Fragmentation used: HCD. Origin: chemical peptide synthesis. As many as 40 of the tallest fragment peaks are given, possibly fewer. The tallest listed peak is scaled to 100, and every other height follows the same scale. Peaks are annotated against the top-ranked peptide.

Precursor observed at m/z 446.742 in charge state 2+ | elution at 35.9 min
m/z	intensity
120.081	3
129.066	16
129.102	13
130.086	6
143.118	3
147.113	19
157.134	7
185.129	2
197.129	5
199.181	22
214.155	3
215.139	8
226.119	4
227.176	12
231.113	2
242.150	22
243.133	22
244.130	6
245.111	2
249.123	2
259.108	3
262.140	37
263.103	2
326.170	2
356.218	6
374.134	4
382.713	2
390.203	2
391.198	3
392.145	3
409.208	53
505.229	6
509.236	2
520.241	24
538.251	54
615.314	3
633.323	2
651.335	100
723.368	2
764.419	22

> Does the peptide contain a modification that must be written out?
Modifications to report: none.

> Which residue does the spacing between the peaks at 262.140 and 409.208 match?
Gap of 147.068 observed, consistent with residue mass 147.068 for phenylalanine (F).

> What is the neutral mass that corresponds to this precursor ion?
The neutral mass is 891.469 Da, from (m/z − 1.00728) × 2.

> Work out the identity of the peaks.
immonium F 120.081
b2 129.066
y1-H2O 129.102
y1-NH3 130.086
y1 147.113
internal AI-CO 157.134
internal AI 185.129
internal IL-CO 199.181
a3 214.155
internal LE-CO 215.139
internal IL 227.176
b3 242.150
internal LE 243.133
y2-H2O 244.130
y2-NH3 245.111
y2 262.140
internal FD 263.103
y5++ 326.170
internal ILE 356.218
internal EFD-H2O 374.134
y6++ 382.713
internal LEF 390.203
y3-H2O 391.198
internal EFD 392.145
y3 409.208
internal LEFD 505.229
y4-H2O 520.241
y4 538.251
y5-H2O 633.323
y5 651.335
y6 764.419

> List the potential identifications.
{"GAILEFDK": "very high"}

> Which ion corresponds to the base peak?
m/z: 651.335 | Ion: y5 | Description: the last 5 residues (LEFDK), charge 1+

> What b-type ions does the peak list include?
b2 and b3.

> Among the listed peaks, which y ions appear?
y1, y2, y3, y4, y5 and y6.

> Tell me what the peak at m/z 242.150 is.
Assignment for m/z 242.150: b3, i.e. the first 3 residues (GAI), charge 1+.